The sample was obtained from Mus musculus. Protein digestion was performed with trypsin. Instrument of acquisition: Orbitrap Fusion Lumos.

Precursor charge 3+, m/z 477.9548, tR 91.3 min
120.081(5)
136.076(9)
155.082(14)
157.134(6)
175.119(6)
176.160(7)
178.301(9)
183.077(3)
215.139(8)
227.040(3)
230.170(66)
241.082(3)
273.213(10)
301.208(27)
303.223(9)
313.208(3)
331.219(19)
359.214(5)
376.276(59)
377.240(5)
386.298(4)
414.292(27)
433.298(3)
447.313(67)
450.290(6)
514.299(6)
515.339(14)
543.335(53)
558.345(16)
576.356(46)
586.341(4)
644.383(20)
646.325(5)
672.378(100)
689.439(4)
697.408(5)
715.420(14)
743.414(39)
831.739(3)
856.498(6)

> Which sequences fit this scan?
[TMT6plex]-ALEEALEAK[TMT6plex], probability 99%

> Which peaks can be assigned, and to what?
  230.170 tag ion
  273.213 a1
  301.208 b1
  376.276 y1
  386.298 a2
  414.292 b2
  447.313 y2
  515.339 a3
  543.335 b3
  558.345 y3-H2O
  576.356 y3
  644.383 a4
  672.378 b4
  689.439 y4
  715.420 a5
  743.414 b5
  856.498 b6

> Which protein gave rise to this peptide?
Myosin-10 (Myh10, Q61879), residues 1491 to 1499 (shared; other genes: 1).